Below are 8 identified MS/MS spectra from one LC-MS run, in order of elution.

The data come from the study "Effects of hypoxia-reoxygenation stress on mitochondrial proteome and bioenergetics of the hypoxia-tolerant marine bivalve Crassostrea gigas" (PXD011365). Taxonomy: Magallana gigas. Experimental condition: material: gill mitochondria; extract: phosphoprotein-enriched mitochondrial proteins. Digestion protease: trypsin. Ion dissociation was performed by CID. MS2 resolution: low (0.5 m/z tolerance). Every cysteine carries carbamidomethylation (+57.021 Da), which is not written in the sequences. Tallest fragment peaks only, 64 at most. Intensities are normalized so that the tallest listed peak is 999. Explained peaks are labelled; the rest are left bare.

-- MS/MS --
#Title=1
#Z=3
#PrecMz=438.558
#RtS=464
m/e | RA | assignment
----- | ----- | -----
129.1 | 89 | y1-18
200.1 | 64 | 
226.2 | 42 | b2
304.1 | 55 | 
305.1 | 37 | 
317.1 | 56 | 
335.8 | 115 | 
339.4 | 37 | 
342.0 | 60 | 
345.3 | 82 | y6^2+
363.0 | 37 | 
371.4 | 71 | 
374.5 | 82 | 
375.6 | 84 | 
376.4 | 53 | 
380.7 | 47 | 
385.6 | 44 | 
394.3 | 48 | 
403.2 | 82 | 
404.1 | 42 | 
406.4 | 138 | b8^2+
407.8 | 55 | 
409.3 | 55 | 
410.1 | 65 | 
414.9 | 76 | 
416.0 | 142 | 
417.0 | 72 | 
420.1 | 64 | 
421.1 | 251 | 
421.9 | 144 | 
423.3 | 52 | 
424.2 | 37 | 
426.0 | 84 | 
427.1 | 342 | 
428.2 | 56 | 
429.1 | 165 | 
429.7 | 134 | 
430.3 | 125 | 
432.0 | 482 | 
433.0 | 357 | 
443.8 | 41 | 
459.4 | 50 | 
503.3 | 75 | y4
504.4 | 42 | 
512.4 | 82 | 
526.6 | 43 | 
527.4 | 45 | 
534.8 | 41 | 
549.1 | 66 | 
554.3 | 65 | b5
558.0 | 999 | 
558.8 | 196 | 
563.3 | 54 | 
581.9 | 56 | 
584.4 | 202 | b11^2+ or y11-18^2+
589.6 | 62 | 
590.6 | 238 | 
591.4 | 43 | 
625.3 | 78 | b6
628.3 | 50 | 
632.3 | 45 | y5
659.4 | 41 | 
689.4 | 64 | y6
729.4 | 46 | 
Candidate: KPQAEAGEQEVK
ID confidence: 90%
Alternative assignments: none found
PTMs: none
Order not shown by the fragments: K1-P2, Q3-E5, Q9-K12

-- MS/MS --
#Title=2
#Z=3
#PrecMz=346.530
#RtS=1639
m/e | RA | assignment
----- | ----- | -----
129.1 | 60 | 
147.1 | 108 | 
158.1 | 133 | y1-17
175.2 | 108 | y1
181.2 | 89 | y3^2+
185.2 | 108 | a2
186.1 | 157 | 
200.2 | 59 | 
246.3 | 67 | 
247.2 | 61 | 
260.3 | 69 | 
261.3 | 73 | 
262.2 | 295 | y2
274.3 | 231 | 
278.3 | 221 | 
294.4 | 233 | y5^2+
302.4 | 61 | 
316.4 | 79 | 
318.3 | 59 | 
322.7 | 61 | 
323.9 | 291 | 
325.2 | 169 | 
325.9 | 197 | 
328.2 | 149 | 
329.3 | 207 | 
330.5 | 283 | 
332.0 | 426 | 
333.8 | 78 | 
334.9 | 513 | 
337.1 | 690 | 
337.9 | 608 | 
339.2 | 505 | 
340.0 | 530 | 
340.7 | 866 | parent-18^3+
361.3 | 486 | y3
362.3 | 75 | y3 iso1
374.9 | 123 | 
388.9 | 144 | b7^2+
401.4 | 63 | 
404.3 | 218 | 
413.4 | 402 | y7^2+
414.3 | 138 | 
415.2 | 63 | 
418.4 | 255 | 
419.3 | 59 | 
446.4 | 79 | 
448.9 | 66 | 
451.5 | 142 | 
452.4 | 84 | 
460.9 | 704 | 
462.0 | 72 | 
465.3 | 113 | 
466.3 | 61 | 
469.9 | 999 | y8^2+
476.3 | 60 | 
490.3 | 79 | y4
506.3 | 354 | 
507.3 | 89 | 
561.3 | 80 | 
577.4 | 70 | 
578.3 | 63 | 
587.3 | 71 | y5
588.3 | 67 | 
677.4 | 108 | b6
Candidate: VLHTPEVSR
ID confidence: 99%
Alternative assignments: none found
PTMs: none
Order not shown by the fragments: H3-T4

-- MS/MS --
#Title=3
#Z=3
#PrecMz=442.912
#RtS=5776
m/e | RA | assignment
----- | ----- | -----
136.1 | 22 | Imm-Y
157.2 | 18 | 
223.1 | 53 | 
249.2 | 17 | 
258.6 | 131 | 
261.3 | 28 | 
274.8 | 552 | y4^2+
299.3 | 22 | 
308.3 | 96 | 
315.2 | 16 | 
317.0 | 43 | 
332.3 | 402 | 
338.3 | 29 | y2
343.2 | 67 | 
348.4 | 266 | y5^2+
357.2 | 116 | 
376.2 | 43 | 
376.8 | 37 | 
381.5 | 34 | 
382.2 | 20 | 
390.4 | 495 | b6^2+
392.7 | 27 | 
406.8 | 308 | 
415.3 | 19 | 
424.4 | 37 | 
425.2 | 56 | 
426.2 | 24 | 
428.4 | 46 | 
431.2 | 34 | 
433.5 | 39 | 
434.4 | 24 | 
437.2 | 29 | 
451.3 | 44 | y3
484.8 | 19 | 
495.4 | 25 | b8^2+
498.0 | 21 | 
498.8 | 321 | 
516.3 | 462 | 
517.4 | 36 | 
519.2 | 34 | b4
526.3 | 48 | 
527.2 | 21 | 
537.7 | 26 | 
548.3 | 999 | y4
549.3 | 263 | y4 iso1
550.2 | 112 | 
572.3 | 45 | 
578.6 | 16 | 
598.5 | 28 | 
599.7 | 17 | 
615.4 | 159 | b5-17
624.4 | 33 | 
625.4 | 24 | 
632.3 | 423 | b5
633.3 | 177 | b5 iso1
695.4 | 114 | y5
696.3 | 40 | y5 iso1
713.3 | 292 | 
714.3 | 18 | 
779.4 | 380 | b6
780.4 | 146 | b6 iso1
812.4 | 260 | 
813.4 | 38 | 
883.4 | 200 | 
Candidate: KQDFIFPIYR
ID confidence: 99%
Alternative assignments: none found
PTMs: none
Order not shown by the fragments: K1-F4, Y9-R10

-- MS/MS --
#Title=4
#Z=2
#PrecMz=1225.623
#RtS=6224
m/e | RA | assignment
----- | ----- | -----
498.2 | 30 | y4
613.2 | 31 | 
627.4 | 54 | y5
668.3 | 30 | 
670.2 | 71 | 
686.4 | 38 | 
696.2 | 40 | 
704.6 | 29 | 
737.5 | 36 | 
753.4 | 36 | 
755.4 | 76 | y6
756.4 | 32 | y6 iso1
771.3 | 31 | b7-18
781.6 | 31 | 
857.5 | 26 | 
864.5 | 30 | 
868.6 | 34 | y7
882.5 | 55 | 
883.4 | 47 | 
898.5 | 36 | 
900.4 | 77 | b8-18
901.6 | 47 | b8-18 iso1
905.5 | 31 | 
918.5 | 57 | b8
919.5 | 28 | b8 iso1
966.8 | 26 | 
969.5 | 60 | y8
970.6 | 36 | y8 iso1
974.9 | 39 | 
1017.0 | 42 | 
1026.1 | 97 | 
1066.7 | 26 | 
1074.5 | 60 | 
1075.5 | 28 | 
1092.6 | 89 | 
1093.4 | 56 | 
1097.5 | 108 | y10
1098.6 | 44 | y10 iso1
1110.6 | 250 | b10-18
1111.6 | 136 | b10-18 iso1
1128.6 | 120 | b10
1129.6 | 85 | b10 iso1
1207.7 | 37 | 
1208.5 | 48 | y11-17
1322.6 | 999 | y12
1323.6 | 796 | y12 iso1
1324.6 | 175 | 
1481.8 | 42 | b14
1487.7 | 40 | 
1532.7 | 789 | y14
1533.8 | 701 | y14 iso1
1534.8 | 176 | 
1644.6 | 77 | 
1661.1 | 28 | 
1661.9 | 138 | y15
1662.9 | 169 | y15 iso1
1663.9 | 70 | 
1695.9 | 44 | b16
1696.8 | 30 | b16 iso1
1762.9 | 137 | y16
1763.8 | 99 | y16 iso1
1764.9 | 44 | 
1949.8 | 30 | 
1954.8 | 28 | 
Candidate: LTSVTWTEPIPQGATIQESTYK
ID confidence: 99%
Alternative assignments: none found
PTMs: none
Order not shown by the fragments: L1-W6, P9-I10, P11-Q12, G13-A14, S19-K22

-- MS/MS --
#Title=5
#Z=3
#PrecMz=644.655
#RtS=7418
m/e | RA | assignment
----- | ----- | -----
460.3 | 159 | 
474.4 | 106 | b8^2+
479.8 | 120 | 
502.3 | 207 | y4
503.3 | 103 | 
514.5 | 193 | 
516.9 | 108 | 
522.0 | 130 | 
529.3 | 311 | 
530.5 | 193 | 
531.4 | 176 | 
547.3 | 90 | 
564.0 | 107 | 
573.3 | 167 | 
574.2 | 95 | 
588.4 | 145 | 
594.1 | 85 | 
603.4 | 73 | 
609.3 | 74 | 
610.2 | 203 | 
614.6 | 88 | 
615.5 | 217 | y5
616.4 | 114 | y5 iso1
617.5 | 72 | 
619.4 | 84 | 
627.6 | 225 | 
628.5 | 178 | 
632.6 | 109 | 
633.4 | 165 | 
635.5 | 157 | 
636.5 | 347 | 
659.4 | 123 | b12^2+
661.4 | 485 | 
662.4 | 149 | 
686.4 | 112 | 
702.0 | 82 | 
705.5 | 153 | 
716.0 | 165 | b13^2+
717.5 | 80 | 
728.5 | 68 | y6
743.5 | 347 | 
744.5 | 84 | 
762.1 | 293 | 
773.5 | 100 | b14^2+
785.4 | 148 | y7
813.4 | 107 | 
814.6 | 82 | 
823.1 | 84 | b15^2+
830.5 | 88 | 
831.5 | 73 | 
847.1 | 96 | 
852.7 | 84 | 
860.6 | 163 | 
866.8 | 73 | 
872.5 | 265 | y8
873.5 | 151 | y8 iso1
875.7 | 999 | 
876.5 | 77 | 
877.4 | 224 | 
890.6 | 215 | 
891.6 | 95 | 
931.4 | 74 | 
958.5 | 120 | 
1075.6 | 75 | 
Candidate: YESHSNNDISGLLDVLR
ID confidence: 99%
Alternative assignments: none found
PTMs: none
Order not shown by the fragments: Y1-D8, L16-R17

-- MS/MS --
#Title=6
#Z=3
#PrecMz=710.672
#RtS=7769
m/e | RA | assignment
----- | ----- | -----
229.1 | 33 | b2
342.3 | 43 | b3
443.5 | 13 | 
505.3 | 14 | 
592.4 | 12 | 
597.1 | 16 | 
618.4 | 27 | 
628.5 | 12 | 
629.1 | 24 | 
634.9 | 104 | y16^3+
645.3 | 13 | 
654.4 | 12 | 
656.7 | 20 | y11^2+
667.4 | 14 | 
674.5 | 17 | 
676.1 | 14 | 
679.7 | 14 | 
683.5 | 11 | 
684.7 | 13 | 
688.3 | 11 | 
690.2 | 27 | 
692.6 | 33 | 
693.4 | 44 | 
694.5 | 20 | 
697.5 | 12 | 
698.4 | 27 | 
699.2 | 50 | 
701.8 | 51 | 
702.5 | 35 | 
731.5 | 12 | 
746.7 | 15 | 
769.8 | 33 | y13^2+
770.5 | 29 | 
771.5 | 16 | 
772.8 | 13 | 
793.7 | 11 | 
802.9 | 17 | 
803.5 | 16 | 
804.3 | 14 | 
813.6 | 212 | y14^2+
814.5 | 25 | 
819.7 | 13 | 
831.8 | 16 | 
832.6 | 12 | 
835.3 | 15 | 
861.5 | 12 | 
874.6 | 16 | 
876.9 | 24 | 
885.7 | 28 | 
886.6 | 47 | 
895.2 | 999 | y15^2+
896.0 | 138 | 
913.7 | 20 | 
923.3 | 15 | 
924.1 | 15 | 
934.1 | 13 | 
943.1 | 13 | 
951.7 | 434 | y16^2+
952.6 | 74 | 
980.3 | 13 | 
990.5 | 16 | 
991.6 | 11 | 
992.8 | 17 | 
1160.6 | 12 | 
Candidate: DLIYSNLDATLSYDDFHK
ID confidence: 90%
Alternative assignments: none found
PTMs: none
Order not shown by the fragments: D1-L2, N6-L7, D8-K18

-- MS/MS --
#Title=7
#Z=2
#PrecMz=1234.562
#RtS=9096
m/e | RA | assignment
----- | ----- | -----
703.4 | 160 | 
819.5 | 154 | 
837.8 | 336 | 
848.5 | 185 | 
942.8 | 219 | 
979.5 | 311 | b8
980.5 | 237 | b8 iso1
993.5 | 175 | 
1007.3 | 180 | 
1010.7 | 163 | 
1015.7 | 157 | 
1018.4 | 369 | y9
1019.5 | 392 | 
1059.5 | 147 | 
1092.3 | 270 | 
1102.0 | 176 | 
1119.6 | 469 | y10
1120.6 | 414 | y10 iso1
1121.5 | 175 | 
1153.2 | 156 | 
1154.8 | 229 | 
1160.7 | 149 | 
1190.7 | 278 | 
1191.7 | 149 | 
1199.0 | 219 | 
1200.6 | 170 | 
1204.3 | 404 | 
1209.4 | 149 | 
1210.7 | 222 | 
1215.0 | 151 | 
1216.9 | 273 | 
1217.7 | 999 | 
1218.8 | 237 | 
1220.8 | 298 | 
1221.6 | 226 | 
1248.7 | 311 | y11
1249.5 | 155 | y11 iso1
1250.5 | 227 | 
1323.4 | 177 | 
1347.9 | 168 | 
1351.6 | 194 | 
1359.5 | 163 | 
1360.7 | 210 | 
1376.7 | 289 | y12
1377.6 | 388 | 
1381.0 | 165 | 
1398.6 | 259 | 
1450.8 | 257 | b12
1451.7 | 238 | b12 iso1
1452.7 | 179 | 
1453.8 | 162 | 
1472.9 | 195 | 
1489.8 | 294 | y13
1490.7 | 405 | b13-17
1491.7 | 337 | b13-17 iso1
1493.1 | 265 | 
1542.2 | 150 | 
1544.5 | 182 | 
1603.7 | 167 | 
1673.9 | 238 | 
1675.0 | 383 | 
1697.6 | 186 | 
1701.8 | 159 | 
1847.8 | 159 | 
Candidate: FEDMVEDILQETGDEDNVEIK
ID confidence: 90%
Alternative assignments: none found
PTMs: none
Order not shown by the fragments: F1-I8, G13-K21

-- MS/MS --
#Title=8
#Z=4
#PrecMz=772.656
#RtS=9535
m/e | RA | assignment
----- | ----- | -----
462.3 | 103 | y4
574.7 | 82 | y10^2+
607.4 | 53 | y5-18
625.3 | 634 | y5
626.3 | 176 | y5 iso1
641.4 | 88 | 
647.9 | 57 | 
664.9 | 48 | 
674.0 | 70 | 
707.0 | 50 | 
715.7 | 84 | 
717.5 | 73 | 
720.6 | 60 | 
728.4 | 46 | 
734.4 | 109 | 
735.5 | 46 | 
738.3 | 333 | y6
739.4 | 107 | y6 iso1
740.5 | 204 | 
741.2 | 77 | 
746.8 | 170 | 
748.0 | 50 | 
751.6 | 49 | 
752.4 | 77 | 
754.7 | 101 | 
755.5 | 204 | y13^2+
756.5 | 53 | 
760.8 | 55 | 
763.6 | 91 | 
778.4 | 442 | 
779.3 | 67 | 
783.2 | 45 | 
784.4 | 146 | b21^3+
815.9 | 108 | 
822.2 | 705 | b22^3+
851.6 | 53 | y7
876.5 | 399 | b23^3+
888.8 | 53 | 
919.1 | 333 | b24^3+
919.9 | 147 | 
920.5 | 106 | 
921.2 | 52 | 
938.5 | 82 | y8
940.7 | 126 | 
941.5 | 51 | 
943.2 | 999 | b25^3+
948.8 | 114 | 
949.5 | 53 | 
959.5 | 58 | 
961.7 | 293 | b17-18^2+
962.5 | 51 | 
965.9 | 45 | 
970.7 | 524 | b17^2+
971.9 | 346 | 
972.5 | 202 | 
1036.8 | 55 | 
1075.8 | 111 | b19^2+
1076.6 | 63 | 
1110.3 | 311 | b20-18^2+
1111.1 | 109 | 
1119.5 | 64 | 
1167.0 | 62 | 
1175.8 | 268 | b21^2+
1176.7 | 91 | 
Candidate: AHIHDPNAPELVHFLFTPLSLIYEASR
ID confidence: 99%
Alternative assignments: none found
PTMs: none
Order not shown by the fragments: A1-F14, L15-T17, P18-L19, S26-R27